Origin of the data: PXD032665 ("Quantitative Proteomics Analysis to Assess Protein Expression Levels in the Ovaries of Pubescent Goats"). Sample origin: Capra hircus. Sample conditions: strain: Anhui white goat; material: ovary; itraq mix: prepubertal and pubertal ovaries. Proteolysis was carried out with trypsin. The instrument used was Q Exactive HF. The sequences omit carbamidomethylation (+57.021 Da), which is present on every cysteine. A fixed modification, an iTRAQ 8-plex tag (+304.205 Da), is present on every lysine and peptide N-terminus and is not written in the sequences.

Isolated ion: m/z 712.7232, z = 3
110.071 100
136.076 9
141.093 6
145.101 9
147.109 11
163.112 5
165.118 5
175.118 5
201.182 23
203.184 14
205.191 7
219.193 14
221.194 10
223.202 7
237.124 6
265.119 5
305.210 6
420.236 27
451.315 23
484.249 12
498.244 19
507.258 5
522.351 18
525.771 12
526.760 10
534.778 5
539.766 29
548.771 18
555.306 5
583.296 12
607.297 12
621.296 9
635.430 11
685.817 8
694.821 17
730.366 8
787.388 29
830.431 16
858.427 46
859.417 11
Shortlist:
1) DYFGAHTYELLAK (confidence 0.99)
PTMs: only the fixed ones
Theoretical neutral mass: 2135.1513 Da
Mass error: -1.6 ppm
Neutral mass: 2135.148 Da
Order taken from the database: Y8-E9
Ion assignments:
110.071: immonium H
858.427: b5
787.388: b4
539.766: b7-18(2+)
420.236: b1
451.315: y1
498.244: b6(2+)
548.771: b7(2+)
522.351: y2
694.821: b9(2+)
830.431: a5
583.296: b2
635.430: y3
136.076: immonium Y
621.296: b8-18(2+)
730.366: b3
685.817: b9-18(2+)
305.210: whole tag
555.306: a2